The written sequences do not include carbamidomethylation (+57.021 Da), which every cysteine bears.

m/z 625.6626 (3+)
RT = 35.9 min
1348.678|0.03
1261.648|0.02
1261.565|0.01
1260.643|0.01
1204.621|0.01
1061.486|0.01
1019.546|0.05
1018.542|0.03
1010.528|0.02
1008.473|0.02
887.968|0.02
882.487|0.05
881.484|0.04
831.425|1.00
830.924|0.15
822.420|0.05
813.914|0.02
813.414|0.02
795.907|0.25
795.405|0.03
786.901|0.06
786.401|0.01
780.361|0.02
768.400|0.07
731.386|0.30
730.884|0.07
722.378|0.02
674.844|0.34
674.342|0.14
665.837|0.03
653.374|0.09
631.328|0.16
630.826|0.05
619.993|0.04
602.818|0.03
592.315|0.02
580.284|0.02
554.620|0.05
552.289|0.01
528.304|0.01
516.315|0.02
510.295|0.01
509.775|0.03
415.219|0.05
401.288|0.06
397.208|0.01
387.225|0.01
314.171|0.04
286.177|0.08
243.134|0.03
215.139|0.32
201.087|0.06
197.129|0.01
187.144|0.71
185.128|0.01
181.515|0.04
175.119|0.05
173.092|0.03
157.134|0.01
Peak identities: 175.119 is y1 +R, 401.288 is y3 +LI, 516.315 is y4 +D, 653.374 is y5 +H, 768.400 is y6 +D, 881.484 is y7 +L, 1018.542 is y8 +H, 509.775 is y8^2, 1260.643 is y11 +GGQ, 630.826 is y11^2, 674.342 is y12^2 +S, 730.884 is y13^2 +L, 795.405 is y14^2 +E, 830.924 is y15^2 +A, 215.139 is b2 +TL, 286.177 is b3 +A, 415.219 is b4 +E, 528.304 is b5 +L, 722.378 is y13-17^2, 786.401 is y14-18^2, 197.129 is b2-18, 397.208 is b4-18, 510.295 is b5-18, 187.144 is a2, 387.225 is a4, 619.993 is precursor-17^3, 157.134 is internal-LA-28, 173.092 is internal-AE-28, 185.128 is internal-LA, 201.087 is internal-AE, 243.134 is internal-EL, 314.171 is internal-LAE
Likeliest peptide: TLAELSGGQHLDHDLIR - secure
Modifications: none | Calculated mass: 1873.9646 Da | Cleavages seen: 12 of 16 | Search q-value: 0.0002

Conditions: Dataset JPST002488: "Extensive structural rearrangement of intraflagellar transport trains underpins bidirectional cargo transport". The biological material was derived from Chlamydomonas reinhardtii. Conditions of this sample: strain: CC-4422 (dhc1b-3, mt+); genotype: dhc1b-3 temperature-sensitive dynein-2 heavy chain mutant; material: cilia; treatment: 34 °C for 10 hours, in situ DSSO cross-linking; medium: Tris-acetate-phosphate (TAP); extract: DSSO cross-linked peptides, size exclusion chromatography fraction; fraction: SEC C4. Cleavage enzyme: trypsin. Which instrument? Orbitrap Eclipse.